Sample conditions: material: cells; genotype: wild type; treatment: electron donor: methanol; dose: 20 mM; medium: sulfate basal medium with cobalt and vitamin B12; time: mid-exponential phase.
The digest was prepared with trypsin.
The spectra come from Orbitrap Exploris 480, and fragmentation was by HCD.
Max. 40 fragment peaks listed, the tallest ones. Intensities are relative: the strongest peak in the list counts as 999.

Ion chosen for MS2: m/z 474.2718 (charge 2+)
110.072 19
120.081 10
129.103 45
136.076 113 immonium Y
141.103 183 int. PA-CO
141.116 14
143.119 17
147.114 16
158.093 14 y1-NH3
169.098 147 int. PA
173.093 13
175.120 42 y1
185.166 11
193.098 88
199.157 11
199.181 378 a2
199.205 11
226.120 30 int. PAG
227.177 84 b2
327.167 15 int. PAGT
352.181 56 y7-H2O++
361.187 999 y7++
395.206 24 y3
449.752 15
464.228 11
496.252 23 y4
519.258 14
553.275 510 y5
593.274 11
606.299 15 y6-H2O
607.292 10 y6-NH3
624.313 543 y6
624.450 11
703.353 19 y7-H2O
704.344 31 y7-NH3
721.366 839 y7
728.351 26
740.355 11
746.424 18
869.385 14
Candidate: LIPAGTGYR
Confidence: high, 99%
Precursor mass error: +5.7 ppm
Intensity explained: 91%
Backbone bonds with an ion: 6 of 8
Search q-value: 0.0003
Protein: DNA-directed RNA polymerase subunit beta' (rpoC, A0A4P6HIE3)
Position in protein: 1345-1353
Residues the ladder does not order: G7-Y8